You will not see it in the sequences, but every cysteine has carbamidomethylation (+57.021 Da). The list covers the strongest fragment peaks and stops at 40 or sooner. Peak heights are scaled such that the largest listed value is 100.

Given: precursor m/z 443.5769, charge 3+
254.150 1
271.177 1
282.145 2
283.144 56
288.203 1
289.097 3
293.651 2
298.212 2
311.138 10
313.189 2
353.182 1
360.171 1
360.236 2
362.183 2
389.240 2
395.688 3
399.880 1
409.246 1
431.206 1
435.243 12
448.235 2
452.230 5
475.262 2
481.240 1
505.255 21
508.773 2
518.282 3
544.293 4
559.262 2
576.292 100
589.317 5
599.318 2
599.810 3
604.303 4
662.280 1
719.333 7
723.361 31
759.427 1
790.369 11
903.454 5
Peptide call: LQALLADEDGRK
P(correct): 0.99
Modified residues: none | Calculated mass: 1327.7096 Da | Intensity explained: 18% | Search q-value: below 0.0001 | From protein: Type VI secretion system contractile sheath small subunit (tssB, A0A4Y6B727) | Species: Myxococcus xanthus | Observed mass: 1327.709 Da | Residues the ladder does not order: L1-Q2, G10-K12
Peaks accounted for: y5-H2O(2+) = 293.65, b3 = 313.19, y6(2+) = 360.17, y3 = 360.24, y7(2+) = 395.69, b4-NH3 = 409.25, y8(2+) = 452.23, y4 = 475.26, y9(2+) = 508.77, y10(2+) = 544.29, y11-H2O(2+) = 599.32, y11-NH3(2+) = 599.81, y5 = 604.30, y6 = 719.33, y7 = 790.37, y8 = 903.45
Probable co-eluting peptide: YFAGCIR, charge 2, m/z 443.71; its peaks: y2 = 288.20, b2 = 311.14, y3 = 448.24, y4 = 505.26, y5 = 576.29, y6 = 723.36

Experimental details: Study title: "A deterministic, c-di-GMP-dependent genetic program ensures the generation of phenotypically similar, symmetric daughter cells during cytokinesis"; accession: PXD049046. Source organism: Myxococcus xanthus. The sample: material: cells; treatment: biotin 100 µM and cephalexin 35 µg/ml; time: 4 h; medium: 1% CTT liquid medium; extract: streptavidin enrichment of biotinylated proteins, on-bead tryptic digest. Protease: trypsin. MS/MS on Orbitrap Exploris 480, fragmentation by HCD.